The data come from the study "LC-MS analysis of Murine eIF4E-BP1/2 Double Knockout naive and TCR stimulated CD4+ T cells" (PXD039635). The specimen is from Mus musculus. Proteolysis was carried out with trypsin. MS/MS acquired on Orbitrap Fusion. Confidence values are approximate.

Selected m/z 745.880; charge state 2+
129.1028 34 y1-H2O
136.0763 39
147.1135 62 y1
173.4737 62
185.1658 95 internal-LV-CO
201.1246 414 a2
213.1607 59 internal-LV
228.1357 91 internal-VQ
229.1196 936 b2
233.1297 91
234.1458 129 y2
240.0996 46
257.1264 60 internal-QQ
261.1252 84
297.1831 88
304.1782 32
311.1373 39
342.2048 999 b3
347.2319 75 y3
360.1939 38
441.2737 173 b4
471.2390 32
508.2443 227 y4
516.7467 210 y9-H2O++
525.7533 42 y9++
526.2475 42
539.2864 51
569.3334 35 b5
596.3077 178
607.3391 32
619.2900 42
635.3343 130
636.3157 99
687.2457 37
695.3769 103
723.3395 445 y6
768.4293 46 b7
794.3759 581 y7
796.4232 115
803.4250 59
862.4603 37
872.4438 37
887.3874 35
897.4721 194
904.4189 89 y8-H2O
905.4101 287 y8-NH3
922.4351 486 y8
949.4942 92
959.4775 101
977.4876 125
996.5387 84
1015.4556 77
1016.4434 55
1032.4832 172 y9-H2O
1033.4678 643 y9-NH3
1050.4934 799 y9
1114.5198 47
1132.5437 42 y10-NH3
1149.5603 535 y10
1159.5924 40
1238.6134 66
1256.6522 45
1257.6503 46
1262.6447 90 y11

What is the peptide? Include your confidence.
DLLVQQASQC(+58.01)LSK
Certainty: confident, 99%
Competing matches: none found

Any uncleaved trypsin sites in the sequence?
No missed cleavages.

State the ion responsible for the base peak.
The annotation at m/z 342.2048 is b3, which stands for the first 3 residues (DLL), charge 1+.

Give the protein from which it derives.
Heterogeneous nuclear ribonucleoprotein U-like protein 2 (Hnrnpul2, Q00PI9), residues 507 to 519.